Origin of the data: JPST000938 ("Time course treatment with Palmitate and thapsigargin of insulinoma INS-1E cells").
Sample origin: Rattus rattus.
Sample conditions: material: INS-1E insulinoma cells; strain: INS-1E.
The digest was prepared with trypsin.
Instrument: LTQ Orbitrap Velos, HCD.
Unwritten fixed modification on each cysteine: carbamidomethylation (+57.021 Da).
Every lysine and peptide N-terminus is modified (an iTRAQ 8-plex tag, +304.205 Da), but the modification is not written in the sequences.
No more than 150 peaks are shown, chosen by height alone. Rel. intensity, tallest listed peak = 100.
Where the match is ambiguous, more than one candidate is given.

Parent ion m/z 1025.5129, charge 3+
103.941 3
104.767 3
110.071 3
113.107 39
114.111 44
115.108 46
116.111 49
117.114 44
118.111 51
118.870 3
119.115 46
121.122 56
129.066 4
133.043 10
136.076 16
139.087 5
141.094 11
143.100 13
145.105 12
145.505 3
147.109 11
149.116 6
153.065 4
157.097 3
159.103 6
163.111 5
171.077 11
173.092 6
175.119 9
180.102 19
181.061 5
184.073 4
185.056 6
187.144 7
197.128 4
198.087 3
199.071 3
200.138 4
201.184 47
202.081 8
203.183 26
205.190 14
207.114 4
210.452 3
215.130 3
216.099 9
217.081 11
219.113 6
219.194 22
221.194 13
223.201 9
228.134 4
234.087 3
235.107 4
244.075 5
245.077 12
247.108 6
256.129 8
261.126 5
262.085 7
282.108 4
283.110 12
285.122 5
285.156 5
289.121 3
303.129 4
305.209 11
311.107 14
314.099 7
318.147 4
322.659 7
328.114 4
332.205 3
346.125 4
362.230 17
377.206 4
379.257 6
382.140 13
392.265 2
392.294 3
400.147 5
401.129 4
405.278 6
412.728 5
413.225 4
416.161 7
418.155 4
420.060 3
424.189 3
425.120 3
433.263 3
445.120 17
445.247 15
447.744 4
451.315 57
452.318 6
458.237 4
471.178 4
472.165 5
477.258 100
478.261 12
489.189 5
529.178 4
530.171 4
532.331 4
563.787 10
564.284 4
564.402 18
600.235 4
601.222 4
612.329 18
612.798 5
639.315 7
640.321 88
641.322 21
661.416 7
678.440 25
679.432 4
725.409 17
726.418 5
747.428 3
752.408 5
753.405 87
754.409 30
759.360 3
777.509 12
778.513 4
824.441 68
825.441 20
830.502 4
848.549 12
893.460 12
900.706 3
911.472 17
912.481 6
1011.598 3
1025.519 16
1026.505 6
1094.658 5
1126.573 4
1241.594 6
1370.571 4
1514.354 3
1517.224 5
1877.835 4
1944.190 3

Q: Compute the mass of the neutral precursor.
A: 3073.517 Da, found by subtracting 1.00728 from the m/z and multiplying the difference by 3.

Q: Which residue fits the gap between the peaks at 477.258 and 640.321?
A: Spacing 163.063 -> tyrosine (Y), residue mass 163.063.

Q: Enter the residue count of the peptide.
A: Residues: 22.

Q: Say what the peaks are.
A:
451.315 y1
564.402 y2
678.440 y3
777.509 y4
848.549 y5
1011.598 y6
362.230 b1
477.258 b2
640.321 b3
753.405 b4
824.441 b5
911.472 b6
1241.594 b9
661.416 y3-NH3
1094.658 y7-CH4SO
893.460 b6-H2O
612.329 a3
725.409 a4
1025.519 prec+++
173.092 TA internal
184.073 SN-H2O internal
198.087 NT-H2O internal
199.071 TD-H2O internal
200.138 NL-CO internal
202.081 SN internal
207.114 YA-CO internal
216.099 NT internal
217.081 TD internal
228.134 NL internal
234.087 CT-CO internal
235.107 YA internal
244.075 CT-H2O internal
245.077 DE internal
261.126 LM(ox) internal
262.085 CT internal
283.110 M(ox)Y-CO internal
285.122 SNT-H2O internal
285.156 AVN internal
303.129 SNT internal
311.107 M(ox)Y internal
328.114 TDE-H2O internal
346.125 TDE internal
382.140 M(ox)YA internal
418.155 SNTD internal
424.189 LM(ox)Y internal
133.043 imm C(cam)
136.076 imm Y
305.209 intact tag
113.107 reporter
114.111 reporter
115.108 reporter
116.111 reporter
117.114 reporter
118.111 reporter
119.115 reporter
121.122 reporter
452.318 y1 isotope
478.261 b2 isotope
641.322 b3 isotope
726.418 a4 isotope
754.409 b4 isotope
778.513 y4 isotope
825.441 b5 isotope
912.481 b6 isotope

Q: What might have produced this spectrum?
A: GDYIASNTDECTATLM(ox)YAVNLK [0.99]

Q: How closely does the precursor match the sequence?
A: m/z (calc) = 1025.5139; error = -0.9 ppm.

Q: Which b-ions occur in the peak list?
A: b1, b2, b3, b4, b5, b6 and b9.

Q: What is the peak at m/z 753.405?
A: For m/z 753.405, the assignment is b4: the first 4 residues (GDYI), charge 1+.

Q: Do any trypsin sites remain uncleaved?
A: No missed sites.